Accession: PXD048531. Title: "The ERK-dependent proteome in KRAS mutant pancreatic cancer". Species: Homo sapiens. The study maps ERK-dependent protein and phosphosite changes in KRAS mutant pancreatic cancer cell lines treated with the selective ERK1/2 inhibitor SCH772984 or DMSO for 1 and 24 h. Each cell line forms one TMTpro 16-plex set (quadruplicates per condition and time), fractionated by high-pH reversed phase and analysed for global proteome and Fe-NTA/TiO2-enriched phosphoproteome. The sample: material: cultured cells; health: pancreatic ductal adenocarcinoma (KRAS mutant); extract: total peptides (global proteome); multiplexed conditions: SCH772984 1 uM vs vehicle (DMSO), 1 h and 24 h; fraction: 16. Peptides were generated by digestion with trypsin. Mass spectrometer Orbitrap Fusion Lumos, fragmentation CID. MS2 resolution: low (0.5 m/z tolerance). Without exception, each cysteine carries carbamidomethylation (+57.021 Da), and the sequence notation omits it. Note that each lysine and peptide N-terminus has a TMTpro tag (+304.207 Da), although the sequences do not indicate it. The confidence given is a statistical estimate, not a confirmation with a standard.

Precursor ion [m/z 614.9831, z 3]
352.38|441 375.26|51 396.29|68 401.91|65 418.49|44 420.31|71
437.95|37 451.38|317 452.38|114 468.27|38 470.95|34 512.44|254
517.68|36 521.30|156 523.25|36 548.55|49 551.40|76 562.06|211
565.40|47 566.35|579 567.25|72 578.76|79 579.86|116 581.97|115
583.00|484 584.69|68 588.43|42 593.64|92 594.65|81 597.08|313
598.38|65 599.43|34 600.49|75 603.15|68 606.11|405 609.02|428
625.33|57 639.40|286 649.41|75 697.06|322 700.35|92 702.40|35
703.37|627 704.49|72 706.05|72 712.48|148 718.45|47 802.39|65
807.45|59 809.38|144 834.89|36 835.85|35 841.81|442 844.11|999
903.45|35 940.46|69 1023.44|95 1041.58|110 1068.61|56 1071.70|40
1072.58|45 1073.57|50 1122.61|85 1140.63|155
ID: DAASCMTVHDK
Assignment confidence: near certain, 99%
Error: +0.7 ppm
Intensity explained: 50%
Bond coverage: 8 of 10
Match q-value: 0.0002
Protein: Vacuolar protein sorting-associated protein 41 homolog (VPS41, P49754)
Protein positions: 46-56
Species: Homo sapiens
Measured neutral mass: 1841.927 Da
Order taken from the database: A2-S4
Ions assigned: 703.37 -> y3+, 566.35 -> y2+, 352.38 -> y3++, 609.02 -> parent-H2O+++, 697.06 -> b10++, 451.38 -> y1+, 639.40 -> b9++, 512.44 -> b7-H2O++, 562.06 -> b8-H2O++ or b3+, 521.30 -> b7++, 1140.63 -> b8+, 712.48 -> y10++, 809.38 -> b5+, 1041.58 -> b7+, 1023.44 -> b7-H2O+, 1122.61 -> b8-H2O+, 649.41 -> b4+, 567.25 -> y2+ iso1, 704.49 -> y3+ iso1, 420.31 -> b1+, 940.46 -> b6+, 802.39 -> y4+, 903.45 -> y5+, 470.95 -> b6++